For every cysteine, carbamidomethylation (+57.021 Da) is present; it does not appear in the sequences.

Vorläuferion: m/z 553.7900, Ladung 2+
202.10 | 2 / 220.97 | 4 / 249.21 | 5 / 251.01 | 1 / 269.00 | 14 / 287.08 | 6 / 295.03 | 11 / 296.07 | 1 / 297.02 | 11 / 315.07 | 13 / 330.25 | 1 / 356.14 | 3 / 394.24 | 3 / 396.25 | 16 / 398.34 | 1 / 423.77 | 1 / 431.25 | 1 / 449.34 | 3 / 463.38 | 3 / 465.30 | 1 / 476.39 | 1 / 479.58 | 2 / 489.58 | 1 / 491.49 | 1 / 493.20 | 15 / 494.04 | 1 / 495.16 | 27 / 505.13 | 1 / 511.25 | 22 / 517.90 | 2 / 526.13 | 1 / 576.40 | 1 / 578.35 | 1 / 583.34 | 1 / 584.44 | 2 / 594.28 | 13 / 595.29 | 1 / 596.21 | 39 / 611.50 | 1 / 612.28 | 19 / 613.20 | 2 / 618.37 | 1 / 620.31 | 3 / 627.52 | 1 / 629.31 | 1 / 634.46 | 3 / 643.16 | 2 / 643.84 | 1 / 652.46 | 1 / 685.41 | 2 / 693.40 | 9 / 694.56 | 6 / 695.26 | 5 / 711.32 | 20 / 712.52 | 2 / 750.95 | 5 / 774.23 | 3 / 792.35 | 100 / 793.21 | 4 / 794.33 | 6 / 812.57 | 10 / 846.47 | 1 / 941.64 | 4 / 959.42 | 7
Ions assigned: y2 = 295.03, y3 = 396.25, y4 = 495.16, y5 = 596.21, y6 = 695.26, y7 = 792.35, b4 = 315.07, b6 = 511.25, b7 = 612.28, b8 = 711.32, b9 = 812.57, b10 = 959.42, y7-H2O = 774.23, b4-H2O = 297.02, b5-H2O = 394.24, b6-H2O = 493.20, b7-H2O = 594.28, b8-H2O = 693.40, b9-H2O = 794.33, a4 = 287.08, b6-H2O M+1 = 494.04, b7-H2O M+1 = 595.29, b7 M+1 = 613.20, y7 M+1 = 793.21
Rank 1: GGSIPVTVTFE - 0.99
Matched intensity: 80%
Protein's organism: Schizosaccharomyces pombe

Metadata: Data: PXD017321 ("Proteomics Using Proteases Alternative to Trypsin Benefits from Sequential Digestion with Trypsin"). organism=Schizosaccharomyces pombe OY26. Sample conditions: strain: oy26; material: whole cell lysate; extract: in-gel digest with GluC. Digestion: Glu-C. How were the spectra acquired? On LTQ Orbitrap Elite, using CID. Expect fragment mass errors of up to 0.5 m/z.